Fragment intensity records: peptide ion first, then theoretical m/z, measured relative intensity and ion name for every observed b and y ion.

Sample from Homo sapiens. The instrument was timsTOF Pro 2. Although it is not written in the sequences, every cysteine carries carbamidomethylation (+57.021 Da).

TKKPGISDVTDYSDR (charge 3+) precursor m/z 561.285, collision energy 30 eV
529.2253 58 y9²⁺
540.2413 81 y4
653.3379 28 b12²⁺
655.2682 89 y5
662.8044 69 y12²⁺
726.8519 100 y13²⁺
756.3159 73 y6
926.5306 46 b9
1057.4432 54 y9

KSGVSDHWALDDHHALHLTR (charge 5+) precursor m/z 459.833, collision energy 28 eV
372.2242 30 b4
389.2507 59 y3
424.2485 39 y7²⁺
449.2143 67 b8²⁺
492.7780 44 y8²⁺
526.3096 39 y4
550.2914 47 y9²⁺
574.2831 36 b6
598.7884 36 b11²⁺
607.8049 39 y10²⁺
639.3937 41 y5
699.8655 52 y12²⁺
710.4308 66 y6
711.3420 9 b7
724.8313 8 b13²⁺
792.9052 32 y13²⁺
847.4897 100 y7
984.5486 25 y8
1010.4929 35 b18²⁺
1398.7236 31 y12

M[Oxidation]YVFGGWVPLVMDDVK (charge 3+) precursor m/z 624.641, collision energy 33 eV
246.1812 92 y2
410.1744 75 b3
607.2756 50 y5
614.2643 34 b5
671.2858 50 b6
706.3440 100 y6
819.4280 89 y7
857.3651 41 b7
916.4808 72 y8
1053.4862 92 b9

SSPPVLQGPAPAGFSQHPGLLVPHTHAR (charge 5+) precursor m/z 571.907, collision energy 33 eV
311.1644 100 y5²⁺
383.2150 44 y3
484.2627 19 y4
581.3293 56 b6
599.3462 71 y11²⁺
621.3216 35 y5
667.8757 69 y12²⁺
709.3879 36 b7
718.3743 77 y6
766.4094 36 b8
817.4427 51 y7
877.4659 55 y16²⁺
912.9844 54 y17²⁺
930.5268 4 y8
961.5108 39 y18²⁺
997.0294 20 y19²⁺
1100.6323 28 y10
1197.6851 44 y11

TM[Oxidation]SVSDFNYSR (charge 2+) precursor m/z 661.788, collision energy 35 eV
249.0904 60 b2
336.1224 47 b3
522.2228 40 b5
686.3256 21 y5
784.3182 32 b7
801.3526 52 y6
888.3846 100 y7
987.4531 58 y8
1074.4851 50 y9

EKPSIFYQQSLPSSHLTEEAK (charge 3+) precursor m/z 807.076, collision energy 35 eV
549.7749 85 y10²⁺
555.3137 44 b5
577.2828 62 y5
661.3430 100 b11²⁺
690.3668 26 y6
702.3821 19 b6
827.4258 27 y7
914.4578 31 y8
932.9574 40 y16²⁺
1001.4898 20 y9
1033.0155 48 y18²⁺
1081.5419 50 y19²⁺
1098.5426 37 y10
1101.5393 19 b19²⁺
1211.6266 40 y11
1321.6787 27 b11
1554.7759 48 y14

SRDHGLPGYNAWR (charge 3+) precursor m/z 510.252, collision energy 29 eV
248.6168 40 b4²⁺
277.1275 39 b5²⁺
333.6695 43 b6²⁺
359.1674 15 b3
432.2116 53 y7²⁺
432.2354 25 y3
492.2383 25 b9²⁺
546.2783 9 y4
553.2477 36 b5
585.7938 33 y10²⁺
666.3318 100 b6
709.3416 20 y5
766.3631 28 y6
820.4060 8 b8
863.4159 25 y7
1033.5214 14 y9

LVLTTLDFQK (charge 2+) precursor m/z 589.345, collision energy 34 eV
213.1598 57 b2
275.1714 50 y2
422.2398 44 y3
427.2915 50 b4
537.2667 77 y4
751.3985 52 y6
852.4462 100 y7
965.5302 71 y8
1064.5986 43 y9

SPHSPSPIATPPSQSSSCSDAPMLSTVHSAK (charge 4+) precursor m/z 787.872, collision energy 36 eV
345.6639 14 b7²⁺
442.2408 66 y4
488.2484 85 b10²⁺
535.7868 95 y10²⁺
536.7747 100 b11²⁺
541.3093 29 y5
571.3054 26 y11²⁺
593.2678 56 b6
642.3569 20 y6
690.3206 31 b7
729.3890 35 y7
803.4046 41 b8
839.3822 49 y16²⁺
842.4730 49 y8
874.4418 36 b9
882.8982 45 y17²⁺
973.5135 30 y9
975.4894 28 b10
990.4435 34 y19²⁺
1038.9698 39 y20²⁺
1039.9579 62 b21²⁺
1070.5663 41 y10
1087.4962 47 y21²⁺
1088.4843 49 b22²⁺

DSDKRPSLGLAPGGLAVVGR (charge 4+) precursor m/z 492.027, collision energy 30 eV
318.0932 26 b3
331.2088 53 y3
430.2773 77 y4
478.7434 41 b9²⁺
501.3144 100 y5
535.2855 41 b10²⁺
570.8040 29 b11²⁺
602.2892 38 b5
614.3984 27 y6
671.4199 27 y7
676.3519 49 b14²⁺
728.4413 47 y8
760.4570 40 y16²⁺
768.4125 41 b16²⁺
956.4796 7 b9
1069.5636 16 b10
1140.6007 37 b11

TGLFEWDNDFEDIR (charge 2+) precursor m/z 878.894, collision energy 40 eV
272.1605 99 b3
288.2030 100 y2
532.2725 74 y4
548.2715 62 b5
794.3679 72 y6
849.3777 75 b7
908.4108 18 y7
1023.4378 48 y8
1209.5171 67 y9
1338.5597 37 y10
1485.6281 28 y11

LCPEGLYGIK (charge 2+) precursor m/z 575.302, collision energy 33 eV
260.1969 30 y2
274.1220 40 b2
480.2816 49 y4
593.3657 34 y5
650.3872 54 y6
779.4298 37 y7
876.4825 100 y8
890.4077 9 b8
1036.5132 13 y9